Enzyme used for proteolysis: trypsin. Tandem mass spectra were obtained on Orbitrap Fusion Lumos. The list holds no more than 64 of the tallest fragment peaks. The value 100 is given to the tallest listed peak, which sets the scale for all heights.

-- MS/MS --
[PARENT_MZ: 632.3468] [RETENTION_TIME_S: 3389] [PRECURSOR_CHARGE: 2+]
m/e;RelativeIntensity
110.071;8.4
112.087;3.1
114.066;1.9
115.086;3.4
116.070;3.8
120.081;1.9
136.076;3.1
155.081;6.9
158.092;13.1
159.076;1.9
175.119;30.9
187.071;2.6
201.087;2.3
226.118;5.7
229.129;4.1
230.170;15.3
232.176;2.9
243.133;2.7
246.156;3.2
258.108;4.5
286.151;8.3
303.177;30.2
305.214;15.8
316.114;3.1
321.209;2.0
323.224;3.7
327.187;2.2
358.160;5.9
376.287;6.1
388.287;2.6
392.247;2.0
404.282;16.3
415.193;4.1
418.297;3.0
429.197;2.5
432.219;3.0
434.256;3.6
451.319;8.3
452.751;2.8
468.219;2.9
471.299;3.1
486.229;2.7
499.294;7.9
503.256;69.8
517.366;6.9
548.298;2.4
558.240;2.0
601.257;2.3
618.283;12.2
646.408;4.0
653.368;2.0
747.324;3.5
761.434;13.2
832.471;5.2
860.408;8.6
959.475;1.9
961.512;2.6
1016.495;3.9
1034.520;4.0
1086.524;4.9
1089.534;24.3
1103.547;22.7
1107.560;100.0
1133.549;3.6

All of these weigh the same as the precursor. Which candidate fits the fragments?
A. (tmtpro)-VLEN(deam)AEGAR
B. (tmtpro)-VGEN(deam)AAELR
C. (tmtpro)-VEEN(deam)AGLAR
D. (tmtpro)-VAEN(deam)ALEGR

A
Matches (b and y ions) = 14 for A, 3 for B, 4 for C and 3 for D.

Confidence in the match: 0.99
Assignments:
mz,ion
112.087,Imm-R-NH3
158.092,y1-NH3
159.076,int. N(deam)A-CO
175.119,y1
187.071,int. N(deam)A
201.087,int. AE
229.129,y2-NH3
243.133,int. LE
246.156,y2
258.108,int. AEG
286.151,y3-NH3
303.177,y3
305.214,cleaved tag
316.114,int. EN(deam)A
358.160,int. LEN(deam)
376.287,a1
404.282,b1
415.193,y4-NH3
429.197,int. LEN(deam)A
432.219,y4
486.229,y5-NH3
503.256,y5
517.366,b2
601.257,y6-NH3
618.283,y6
646.408,b3
747.324,y7
761.434,b4
832.471,b5
860.408,y8
961.512,b6